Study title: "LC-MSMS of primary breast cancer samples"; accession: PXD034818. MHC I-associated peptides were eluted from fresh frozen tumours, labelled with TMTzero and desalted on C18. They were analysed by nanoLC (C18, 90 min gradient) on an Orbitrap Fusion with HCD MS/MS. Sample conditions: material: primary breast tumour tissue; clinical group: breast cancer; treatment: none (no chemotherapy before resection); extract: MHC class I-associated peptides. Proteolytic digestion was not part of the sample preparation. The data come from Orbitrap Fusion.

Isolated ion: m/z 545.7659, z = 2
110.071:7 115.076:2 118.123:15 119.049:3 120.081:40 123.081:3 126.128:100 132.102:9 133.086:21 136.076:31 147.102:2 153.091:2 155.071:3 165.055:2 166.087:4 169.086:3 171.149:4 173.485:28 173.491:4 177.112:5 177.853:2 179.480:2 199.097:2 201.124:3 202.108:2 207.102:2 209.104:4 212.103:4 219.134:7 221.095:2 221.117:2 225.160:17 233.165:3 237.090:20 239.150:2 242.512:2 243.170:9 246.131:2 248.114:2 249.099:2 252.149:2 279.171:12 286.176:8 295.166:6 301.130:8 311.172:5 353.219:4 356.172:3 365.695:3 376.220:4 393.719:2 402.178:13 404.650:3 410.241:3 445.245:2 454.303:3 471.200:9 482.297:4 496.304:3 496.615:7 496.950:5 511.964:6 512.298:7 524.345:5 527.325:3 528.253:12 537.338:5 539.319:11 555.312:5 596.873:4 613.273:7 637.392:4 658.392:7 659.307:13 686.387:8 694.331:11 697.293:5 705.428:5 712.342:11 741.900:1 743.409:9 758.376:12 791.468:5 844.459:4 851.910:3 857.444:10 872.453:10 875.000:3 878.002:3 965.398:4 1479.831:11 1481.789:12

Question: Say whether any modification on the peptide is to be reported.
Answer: Modifications to report: none.

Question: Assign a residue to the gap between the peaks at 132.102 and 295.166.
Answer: Here the gap is 163.064, a match for tyrosine (Y) with its residue mass of 163.063.

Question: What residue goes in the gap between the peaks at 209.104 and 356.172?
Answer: The match is phenylalanine (F): gap 147.068, residue mass 147.068.

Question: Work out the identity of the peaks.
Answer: {"y1": 132.102, "y2": 295.166, "b2": 209.104, "b3": 356.172, "b4": 471.200, "b6": 697.293, "imm(H)": 110.071, "imm(F)": 120.081, "imm(Y)": 136.076}

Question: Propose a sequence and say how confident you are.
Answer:
#1 AHFDPEVYL (high, 99%)

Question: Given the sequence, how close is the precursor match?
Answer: From the calculated m/z, 545.7638, an error of +3.8 ppm follows.

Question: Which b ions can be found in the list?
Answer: b2, b3, b4 and b6.